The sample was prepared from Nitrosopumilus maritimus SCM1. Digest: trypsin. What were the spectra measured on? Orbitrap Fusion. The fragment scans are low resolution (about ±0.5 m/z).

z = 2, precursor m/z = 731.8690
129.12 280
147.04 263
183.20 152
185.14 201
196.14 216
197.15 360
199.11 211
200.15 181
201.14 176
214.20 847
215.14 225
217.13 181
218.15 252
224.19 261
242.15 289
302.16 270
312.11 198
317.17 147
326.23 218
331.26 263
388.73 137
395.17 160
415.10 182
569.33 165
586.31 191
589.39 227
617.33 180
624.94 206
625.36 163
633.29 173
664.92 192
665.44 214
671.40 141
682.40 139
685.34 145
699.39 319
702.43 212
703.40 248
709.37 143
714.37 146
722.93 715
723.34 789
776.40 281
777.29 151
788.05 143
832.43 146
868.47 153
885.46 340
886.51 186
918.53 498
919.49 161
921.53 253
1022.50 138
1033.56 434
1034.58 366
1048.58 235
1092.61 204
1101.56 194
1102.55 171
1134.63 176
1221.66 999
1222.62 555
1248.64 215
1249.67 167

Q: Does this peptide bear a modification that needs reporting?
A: Negative.

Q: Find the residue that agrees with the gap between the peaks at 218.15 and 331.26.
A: The gap amounts to 113.11; the matching residue is leucine or isoleucine (L/I) at residue mass 113.08.

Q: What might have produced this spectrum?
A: QISTDSELEELAK
Confidence in the match: 99%
Competing matches: none

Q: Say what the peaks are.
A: 1221.66 (y11); 214.20 (a2); 722.93 (p-H2O²⁺); 1222.62 (y11 isotope); 918.53 (y8); 1033.56 (y9); 242.15 (b2); 129.12 (y1-H2O); 147.04 (y1); 331.26 (y3); 224.19 (b2-H2O); 218.15 (y2); 589.39 (y5); 702.43 (y6); 312.11 (b3-NH3); 1134.63 (y10); 919.49 (y8 isotope)

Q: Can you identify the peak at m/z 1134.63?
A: m/z 1134.63 is y10: the last 10 residues (TDSELEELAK), charge 1+.

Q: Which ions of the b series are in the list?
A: b2.